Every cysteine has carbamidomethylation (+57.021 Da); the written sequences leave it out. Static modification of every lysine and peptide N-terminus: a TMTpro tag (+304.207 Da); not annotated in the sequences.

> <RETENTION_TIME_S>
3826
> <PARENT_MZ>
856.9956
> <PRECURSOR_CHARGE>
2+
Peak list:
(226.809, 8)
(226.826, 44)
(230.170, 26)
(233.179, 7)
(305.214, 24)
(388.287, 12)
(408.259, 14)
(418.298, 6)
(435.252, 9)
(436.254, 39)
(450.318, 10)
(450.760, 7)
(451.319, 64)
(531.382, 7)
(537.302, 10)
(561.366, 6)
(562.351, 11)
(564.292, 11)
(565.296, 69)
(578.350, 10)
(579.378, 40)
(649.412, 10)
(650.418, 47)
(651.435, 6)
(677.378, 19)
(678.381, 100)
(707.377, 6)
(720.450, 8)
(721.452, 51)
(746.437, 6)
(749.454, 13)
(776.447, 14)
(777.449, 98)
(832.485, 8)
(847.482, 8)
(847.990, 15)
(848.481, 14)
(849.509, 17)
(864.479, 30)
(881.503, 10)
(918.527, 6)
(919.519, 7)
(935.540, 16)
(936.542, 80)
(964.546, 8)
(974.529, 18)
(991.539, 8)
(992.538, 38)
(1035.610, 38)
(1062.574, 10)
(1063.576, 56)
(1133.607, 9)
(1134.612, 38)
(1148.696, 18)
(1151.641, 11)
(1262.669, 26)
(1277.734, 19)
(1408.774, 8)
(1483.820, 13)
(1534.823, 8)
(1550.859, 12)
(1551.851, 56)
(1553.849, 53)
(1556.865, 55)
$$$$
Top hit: MELVSQAAQK (prob. 99%)
Mods: only the fixed ones | Theoretical neutral mass: 1711.9788 Da | Precursor error: -1.2 ppm | Cleavages seen: 9 of 9 | Source protein: Uncharacterized protein (Bd2456, Q6MKE2) | Position in protein: 99-108 | Residues whose order the peaks leave open: none
Labelled peaks:
- y1, 451.319
- y2, 579.378
- y3, 650.418
- y4, 721.452
- y5, 849.509
- y6, 936.542
- y7, 1035.610
- y8, 1148.696
- y9, 1277.734
- b1, 436.254
- b2, 565.296
- b3, 678.381
- b4, 777.449
- b5, 864.479
- b6, 992.538
- b7, 1063.576
- b8, 1134.612
- b9, 1262.669
- y2-H2O, 561.366
- y2-NH3, 562.351
- y5-NH3, 832.485
- y6-H2O, 918.527
- y6-NH3, 919.519
- b6-H2O, 974.529
- a1, 408.259
- a2, 537.302
- a4, 749.454
- a6, 964.546
- prec-H2O^2, 847.990
- prec-NH3^2, 848.481
- cleaved tag, 305.214

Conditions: Source organism: Bdellovibrio bacteriovorus HD100. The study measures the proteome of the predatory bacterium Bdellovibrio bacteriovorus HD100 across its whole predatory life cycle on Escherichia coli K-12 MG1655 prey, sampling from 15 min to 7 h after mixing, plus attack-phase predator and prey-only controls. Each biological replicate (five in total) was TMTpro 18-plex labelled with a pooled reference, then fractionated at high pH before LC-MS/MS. Recorded for this sample: strain: HD100 and K-12 MG1655; material: cell pellet; genotype: wild type; medium: Ca/HEPES buffer. The protease here was trypsin. Measurements were performed with Orbitrap Fusion Lumos as the instrument.